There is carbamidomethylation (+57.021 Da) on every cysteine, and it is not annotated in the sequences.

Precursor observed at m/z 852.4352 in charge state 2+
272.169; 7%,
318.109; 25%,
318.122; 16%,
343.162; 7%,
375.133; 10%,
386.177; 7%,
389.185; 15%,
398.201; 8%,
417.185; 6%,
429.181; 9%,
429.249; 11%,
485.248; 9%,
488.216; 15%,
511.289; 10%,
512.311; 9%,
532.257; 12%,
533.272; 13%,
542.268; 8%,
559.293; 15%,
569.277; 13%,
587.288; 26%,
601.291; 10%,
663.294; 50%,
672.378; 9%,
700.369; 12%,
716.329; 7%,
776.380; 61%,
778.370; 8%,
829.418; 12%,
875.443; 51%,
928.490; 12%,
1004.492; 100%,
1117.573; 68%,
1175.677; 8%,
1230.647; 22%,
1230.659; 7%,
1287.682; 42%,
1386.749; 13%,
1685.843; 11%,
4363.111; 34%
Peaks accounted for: y2+ at 272.169; y4+ at 532.257; y5+ at 663.294; y6+ at 776.380; y7+ at 875.443; y8+ at 1004.492; y9+ at 1117.573; y9++ at 559.293; y10+ at 1230.659; y11+ at 1287.682; y12+ at 1386.749; b3+ at 318.109; b4+ at 417.185; b6+ at 587.288; b7+ at 700.369; b8+ at 829.418; b9+ at 928.490; b6-H2O+ at 569.277; a4+ at 389.185; a7+ at 672.378
First choice: GEMVGLIEVLMEMPR, near certain
Chemical formula: C73H126N18O22S3 | Mass error: +6.0 ppm | Precursor neutral mass: 1702.856 Da | Residues the ladder does not order: G1-M3, E12-M13, P14-R15

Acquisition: Biological source: Adineta vaga. Sample conditions: material: whole animal soluble protein extract. For digestion, trypsin was used. MS used: timsTOF Pro.